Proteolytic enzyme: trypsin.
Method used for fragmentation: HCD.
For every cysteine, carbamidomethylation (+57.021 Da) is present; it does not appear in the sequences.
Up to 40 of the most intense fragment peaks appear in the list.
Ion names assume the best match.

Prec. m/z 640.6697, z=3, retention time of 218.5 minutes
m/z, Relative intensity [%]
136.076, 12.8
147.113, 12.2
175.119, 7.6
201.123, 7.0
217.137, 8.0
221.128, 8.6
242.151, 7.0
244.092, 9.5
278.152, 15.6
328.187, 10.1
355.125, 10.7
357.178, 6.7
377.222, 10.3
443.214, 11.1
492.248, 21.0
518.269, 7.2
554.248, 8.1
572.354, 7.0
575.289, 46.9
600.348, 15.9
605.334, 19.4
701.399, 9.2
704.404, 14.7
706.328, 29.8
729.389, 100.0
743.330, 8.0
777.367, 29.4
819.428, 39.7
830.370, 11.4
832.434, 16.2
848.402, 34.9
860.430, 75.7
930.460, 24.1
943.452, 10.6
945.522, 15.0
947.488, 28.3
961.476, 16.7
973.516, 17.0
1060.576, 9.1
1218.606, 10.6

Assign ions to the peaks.
147.113 -> y1 | 278.152 -> y2 | 377.222 -> y3 | 492.248 -> y4 | 605.334 -> y5 | 704.404 -> y6 | 819.428 -> y7 | 947.488 -> y8 | 1060.576 -> y9 | 600.348 -> b6 | 729.389 -> b7 | 860.430 -> b8 | 973.516 -> b9 | 930.460 -> y8-NH3 | 572.354 -> a6 | 701.399 -> a7 | 832.434 -> a8 | 945.522 -> a9 | 242.151 -> LQ internal | 244.092 -> QD internal | 328.187 -> DVI internal | 357.178 -> LQD internal | 443.214 -> DVID internal

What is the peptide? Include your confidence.
LRGSSVEMLQDVIDVMK (firm)